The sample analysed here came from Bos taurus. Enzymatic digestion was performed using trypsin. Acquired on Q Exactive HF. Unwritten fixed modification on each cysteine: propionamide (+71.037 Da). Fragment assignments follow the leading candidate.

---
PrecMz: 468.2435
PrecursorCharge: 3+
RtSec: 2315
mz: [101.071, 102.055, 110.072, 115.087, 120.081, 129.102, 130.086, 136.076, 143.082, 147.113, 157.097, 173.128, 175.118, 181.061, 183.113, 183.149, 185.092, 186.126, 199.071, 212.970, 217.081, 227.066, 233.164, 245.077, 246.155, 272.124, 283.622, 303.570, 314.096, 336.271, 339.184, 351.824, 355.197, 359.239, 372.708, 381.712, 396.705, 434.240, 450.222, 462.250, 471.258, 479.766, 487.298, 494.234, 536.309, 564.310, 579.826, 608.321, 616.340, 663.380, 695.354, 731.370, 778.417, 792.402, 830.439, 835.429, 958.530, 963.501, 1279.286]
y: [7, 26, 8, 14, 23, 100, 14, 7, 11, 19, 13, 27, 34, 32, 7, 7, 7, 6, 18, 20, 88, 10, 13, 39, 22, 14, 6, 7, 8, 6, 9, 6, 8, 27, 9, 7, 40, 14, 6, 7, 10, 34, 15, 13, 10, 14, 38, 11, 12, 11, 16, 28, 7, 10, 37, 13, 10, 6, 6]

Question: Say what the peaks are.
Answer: 101.071 immonium Q, 102.055 immonium E, 175.118 y1, 217.081 a2, 227.066 b2-H2O, 245.077 b2, 246.155 y2, 314.096 b3-H2O, 359.239 y3, 471.258 y8-NH3^2+, 479.766 y8^2+, 487.298 y4, 536.309 y9^2+, 579.826 y10^2+, 616.340 y5, 731.370 y6, 830.439 y7, 958.530 y8

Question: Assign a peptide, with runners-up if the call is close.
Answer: DESLKVDEQLAR
ID confidence: near certain, 99%

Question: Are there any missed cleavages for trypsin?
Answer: Yes: after K5 (1 in all).

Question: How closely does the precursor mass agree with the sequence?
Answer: Using the theoretical m/z of 468.2439, one obtains an error of -0.9 ppm.